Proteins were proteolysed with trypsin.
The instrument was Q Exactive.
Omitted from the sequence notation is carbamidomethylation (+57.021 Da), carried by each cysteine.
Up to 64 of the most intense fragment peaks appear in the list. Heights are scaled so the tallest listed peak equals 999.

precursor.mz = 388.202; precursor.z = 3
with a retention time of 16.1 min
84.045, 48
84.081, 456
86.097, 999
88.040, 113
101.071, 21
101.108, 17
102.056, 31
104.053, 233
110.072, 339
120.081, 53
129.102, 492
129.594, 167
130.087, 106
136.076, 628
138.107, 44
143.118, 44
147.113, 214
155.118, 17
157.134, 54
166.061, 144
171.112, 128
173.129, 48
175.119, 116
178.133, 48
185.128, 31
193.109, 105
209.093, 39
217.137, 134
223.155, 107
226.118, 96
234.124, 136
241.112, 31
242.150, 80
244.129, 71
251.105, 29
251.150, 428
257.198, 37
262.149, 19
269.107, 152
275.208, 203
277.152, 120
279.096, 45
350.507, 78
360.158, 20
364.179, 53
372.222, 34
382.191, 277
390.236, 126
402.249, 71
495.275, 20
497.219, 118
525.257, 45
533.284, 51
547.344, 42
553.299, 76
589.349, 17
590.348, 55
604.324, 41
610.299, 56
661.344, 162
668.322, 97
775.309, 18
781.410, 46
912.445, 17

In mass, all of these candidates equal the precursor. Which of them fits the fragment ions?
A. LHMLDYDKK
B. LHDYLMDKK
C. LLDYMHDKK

The answer is A. Matched ions (b and y): 14 for A, 7 for B and 5 for C.

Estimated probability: 99%
Ion assignments: 86.097: immonium L/I, 136.076: immonium Y, 129.102: y1-H2O, 84.081: immonium K-NH3, 251.150: b2, 110.072: immonium H, 382.191: b3, 104.053: immonium M, 147.113: y1, 275.208: y2, 129.594: y2-NH3²⁺, 269.107: int(HM), 390.236: y3, 277.152: y4²⁺, 497.219: int(HMLD), 88.040: immonium D, 223.155: a2, 130.087: y1-NH3, 668.322: y5, 350.507: y8³⁺, 553.299: y4, 244.129: int(DK), 610.299: b5, 364.179: b3-H2O, 781.410: y6, 525.257: y8²⁺, 279.096: int(DY), 138.107: y2²⁺, 257.198: y2-H2O, 372.222: y3-H2O, 241.112: int(HM-CO), 495.275: b4, 360.158: int(MLD), 912.445: y7, 101.108: immonium K
Apparently also in the isolation window: LGAMAGVR (2+, m/z 387.72): 171.112: b2, 175.119: y1, 242.150: b3, 402.249: y4, 533.284: y5, 604.324: y6, 661.344: y7